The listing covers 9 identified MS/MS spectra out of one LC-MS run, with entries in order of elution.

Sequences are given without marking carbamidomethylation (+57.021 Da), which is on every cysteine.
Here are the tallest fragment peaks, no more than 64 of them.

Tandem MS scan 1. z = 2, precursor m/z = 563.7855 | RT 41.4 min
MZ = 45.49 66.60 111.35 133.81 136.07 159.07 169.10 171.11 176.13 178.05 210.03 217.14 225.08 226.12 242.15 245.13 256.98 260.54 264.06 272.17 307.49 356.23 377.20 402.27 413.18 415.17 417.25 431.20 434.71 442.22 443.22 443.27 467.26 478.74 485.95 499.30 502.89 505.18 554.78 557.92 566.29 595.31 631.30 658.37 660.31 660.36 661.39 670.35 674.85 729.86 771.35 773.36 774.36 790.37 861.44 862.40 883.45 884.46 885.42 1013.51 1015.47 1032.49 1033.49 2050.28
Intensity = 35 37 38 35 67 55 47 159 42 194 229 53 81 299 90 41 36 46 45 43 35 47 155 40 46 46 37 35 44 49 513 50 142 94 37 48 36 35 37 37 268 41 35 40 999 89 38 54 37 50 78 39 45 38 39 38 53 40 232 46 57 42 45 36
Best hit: IGAPQPADMAR
Match probability: 0.90
Competing matches: none in contention
Interpreted peaks: 169.10 is internal AP | 171.11 is b2 | 226.12 is internal PQ | 242.15 is b3 | 377.20 is y3 | 434.71 is y8-17^2+ | 443.22 is y8^2+ | 467.26 is b5 | 478.74 is y9^2+ | 554.78 is parent-18^2+ | 660.31 is y6 | 771.35 is y7-17 | 885.42 is y8

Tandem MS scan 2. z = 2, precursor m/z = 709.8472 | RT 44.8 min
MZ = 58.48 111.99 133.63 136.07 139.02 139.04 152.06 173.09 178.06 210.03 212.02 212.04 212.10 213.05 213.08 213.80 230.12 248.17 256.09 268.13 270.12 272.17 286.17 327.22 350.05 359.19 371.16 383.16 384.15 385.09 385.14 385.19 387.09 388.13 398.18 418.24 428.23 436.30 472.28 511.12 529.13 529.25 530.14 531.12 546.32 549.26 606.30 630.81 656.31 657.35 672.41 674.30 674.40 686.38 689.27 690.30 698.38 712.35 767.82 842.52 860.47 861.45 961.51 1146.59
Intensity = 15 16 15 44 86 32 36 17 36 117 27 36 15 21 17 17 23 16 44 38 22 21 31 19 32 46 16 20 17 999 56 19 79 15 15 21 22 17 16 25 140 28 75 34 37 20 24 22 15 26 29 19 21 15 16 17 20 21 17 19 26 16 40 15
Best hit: ASDPSTWQGIQTK
Match probability: 0.90
Competing matches: none in contention
Interpreted peaks: 256.09 is b3-18 | 359.19 is y3-17 | 371.16 is b4 | 472.28 is y4-17 | 546.32 is y5 | 630.81 is y11^2+ | 657.35 is y6-17 | 860.47 is y7 | 961.51 is y8

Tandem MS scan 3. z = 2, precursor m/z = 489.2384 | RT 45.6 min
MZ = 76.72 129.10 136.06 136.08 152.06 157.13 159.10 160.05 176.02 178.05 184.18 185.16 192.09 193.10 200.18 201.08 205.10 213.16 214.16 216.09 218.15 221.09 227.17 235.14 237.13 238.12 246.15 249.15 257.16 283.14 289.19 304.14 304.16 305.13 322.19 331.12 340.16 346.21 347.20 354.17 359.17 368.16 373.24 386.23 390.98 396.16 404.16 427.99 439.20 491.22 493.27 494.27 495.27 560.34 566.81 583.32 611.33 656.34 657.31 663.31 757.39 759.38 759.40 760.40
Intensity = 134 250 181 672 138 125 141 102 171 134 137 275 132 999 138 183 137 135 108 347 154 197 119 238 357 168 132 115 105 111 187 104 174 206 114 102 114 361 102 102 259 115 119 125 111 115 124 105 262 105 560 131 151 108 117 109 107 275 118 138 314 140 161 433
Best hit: GYTYFGAAK
Match probability: 0.99
Competing matches: none in contention
Interpreted peaks: 136.08 is Imm-Y | 193.10 is a2 | 218.15 is y2 | 221.09 is b2 | 289.19 is y3 | 346.21 is y4 | 368.16 is internal YFG | 439.20 is internal YFGA | 493.27 is y5 | 656.34 is y6 | 757.39 is y7

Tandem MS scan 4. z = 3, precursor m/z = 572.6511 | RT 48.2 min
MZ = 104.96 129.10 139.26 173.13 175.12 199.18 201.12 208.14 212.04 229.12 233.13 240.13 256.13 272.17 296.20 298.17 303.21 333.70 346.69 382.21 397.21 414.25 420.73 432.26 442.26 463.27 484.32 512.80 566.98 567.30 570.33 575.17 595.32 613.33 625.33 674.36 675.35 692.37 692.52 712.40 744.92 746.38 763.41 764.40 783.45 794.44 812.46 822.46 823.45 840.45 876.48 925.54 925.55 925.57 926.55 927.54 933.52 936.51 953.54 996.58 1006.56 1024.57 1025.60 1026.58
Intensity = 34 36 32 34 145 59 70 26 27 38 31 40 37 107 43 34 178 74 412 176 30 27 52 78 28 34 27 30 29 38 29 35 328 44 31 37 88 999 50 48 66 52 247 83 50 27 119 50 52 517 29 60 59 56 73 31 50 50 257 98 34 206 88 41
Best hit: EVIRDVAGLAPYEKR
Match probability: 0.99
Competing matches: none in contention
Interpreted peaks: 175.12 is y1 | 201.12 is a2 | 229.12 is b2 | 298.17 is y4^2+ | 303.21 is y2 | 346.69 is y5^2+ | 382.21 is y6^2+ | 414.25 is y3-18 | 420.73 is b8^2+ | 432.26 is y3 | 512.80 is b10^2+ | 566.98 is parent-17^3+ | 595.32 is y4 | 613.33 is b5 | 674.36 is y5-18 | 675.35 is y5-17 | 692.37 is y5 | 712.40 is b6 | 746.38 is y6-17 | 763.41 is y6 | 783.45 is b7 | 812.46 is a8 | 822.46 is b8-18 | 840.45 is b8 | 876.48 is y7 | 925.55 is a9 | 933.52 is y8 | 936.51 is b9-17 | 953.54 is b9 | 996.58 is a10 | 1006.56 is b10-18 | 1024.57 is b10

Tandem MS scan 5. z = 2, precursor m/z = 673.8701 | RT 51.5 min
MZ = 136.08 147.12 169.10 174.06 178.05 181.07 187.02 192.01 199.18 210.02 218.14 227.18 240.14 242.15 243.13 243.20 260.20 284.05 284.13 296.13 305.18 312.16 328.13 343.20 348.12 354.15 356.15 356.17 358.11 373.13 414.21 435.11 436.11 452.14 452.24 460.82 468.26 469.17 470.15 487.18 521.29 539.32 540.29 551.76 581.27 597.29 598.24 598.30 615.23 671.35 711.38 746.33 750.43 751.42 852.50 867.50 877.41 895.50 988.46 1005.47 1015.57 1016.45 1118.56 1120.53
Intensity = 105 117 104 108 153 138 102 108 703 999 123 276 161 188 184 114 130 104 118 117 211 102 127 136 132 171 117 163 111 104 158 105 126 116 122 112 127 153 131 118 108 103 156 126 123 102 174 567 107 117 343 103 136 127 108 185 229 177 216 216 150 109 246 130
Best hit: RQPTDLIAFSAK
Match probability: 0.90
Competing matches: none in contention
Interpreted peaks: 305.18 is y3 | 452.24 is y4 | 581.27 is b5-17 | 598.30 is b5 | 711.38 is b6 | 895.50 is b8

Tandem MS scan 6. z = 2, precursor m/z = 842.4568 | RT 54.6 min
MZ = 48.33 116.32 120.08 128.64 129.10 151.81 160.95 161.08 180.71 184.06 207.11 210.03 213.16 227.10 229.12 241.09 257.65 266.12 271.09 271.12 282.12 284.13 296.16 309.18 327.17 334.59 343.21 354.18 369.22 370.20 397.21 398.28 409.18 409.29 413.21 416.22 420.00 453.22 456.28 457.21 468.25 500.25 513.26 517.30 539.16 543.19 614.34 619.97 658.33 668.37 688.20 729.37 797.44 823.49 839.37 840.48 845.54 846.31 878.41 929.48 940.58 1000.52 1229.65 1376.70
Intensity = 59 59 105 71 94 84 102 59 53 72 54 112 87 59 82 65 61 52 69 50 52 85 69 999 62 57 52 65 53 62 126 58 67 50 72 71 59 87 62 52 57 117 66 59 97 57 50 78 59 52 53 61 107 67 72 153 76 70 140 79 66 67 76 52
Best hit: DLKVDLATVAGTGPNGR
Match probability: 0.90
Competing matches: none in contention
Interpreted peaks: 456.28 is b4 | 500.25 is y5 | 658.33 is y7 | 729.37 is y8 | 929.48 is y10 | 1000.52 is y11

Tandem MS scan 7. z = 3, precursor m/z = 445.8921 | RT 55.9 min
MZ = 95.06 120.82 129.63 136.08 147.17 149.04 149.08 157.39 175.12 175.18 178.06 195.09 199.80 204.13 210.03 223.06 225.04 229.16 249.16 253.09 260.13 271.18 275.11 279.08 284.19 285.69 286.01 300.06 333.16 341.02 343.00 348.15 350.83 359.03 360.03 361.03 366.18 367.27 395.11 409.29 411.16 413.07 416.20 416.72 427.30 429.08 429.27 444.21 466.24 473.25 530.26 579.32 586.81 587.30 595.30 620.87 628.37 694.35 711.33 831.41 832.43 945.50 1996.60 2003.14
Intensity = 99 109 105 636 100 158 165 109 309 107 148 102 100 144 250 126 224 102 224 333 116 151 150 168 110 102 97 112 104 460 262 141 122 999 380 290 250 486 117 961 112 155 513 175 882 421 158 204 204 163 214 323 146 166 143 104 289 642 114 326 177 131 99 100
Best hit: YLDLHDLYQR
Match probability: 0.99
Competing matches: none in contention
Interpreted peaks: 136.08 is Imm-Y | 175.12 is y1 | 249.16 is a2 | 366.18 is internal DLH | 416.20 is y6^2+ | 466.24 is y3 | 530.26 is y8^2+ | 579.32 is y4 | 586.81 is y9^2+ | 694.35 is y5 | 831.41 is y6

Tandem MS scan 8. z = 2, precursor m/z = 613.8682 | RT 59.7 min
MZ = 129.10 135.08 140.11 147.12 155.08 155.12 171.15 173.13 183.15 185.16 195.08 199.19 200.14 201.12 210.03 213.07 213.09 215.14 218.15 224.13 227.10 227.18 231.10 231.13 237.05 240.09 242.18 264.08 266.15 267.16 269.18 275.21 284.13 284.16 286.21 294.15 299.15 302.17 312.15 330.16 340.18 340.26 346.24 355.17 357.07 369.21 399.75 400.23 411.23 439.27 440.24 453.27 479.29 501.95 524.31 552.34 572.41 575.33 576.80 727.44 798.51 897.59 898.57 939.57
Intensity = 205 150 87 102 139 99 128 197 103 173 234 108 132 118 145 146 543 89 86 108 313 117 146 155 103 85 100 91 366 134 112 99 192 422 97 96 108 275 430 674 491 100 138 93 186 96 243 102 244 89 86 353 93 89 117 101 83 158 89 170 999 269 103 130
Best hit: [Acetyl]-STVVPELLAKK
Match probability: 0.99
Competing matches: none in contention
Interpreted peaks: 129.10 is y1-18 | 213.09 is b2-18 | 231.10 is b2 | 275.21 is y2 | 302.17 is a3 | 312.15 is b3-18 | 330.16 is b3 | 340.18 is internal PEL | 346.24 is y3 | 399.75 is y7^2+ | 411.23 is b4-18 | 453.27 is internal PELL | 524.31 is internal PELLA | 572.41 is y5 | 798.51 is y7 | 897.59 is y8

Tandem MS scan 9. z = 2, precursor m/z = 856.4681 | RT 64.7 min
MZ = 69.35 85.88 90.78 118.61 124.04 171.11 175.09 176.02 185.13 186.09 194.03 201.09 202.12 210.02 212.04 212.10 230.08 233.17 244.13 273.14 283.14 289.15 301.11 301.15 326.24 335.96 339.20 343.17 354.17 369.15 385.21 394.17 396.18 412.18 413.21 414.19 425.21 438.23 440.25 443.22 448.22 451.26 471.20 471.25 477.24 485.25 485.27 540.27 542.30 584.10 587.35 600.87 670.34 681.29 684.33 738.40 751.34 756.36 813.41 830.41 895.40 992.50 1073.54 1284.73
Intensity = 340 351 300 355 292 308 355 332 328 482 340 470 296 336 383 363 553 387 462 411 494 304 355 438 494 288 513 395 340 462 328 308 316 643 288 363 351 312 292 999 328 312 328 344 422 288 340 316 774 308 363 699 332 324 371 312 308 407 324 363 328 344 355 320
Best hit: ANDKIQLPSWVDVVK
Match probability: 0.85
Competing matches: another sequence or form (0.15)
Interpreted peaks: 186.09 is b2 | 301.11 is b3 | 412.18 is b4-17 | 542.30 is b5 | 670.34 is b6

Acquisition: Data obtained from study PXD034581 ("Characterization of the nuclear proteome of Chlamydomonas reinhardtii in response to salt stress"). Sample organism: Chlamydomonas reinhardtii. The study examines how the green alga Chlamydomonas reinhardtii adapts to moderate salt stress, which raises neutral lipid content without slowing growth. Exponential-phase cultures were given 0.1 M NaCl or plain TAP medium for 24 hours, and the nuclear proteome was compared in three biological replicates per condition. Nuclei isolated and nuclear proteins extracted (CelLytic PN kit); DTT reduction, iodoacetamide alkylation, trypsin digestion, C18 STAGE-tip desalting; nanoLC (Acquity, BEH130 C18, 85 min gradient) with CaptiveSpray on a Q-TOF maXis 3G, LC-MS/MS. Recorded for this sample: strain: CC-503 cw92 mt+; material: cells; extract: nuclear proteins; medium: TAP medium; time: 24 h. Peptides were generated by digestion with trypsin. MS/MS acquired on maXis.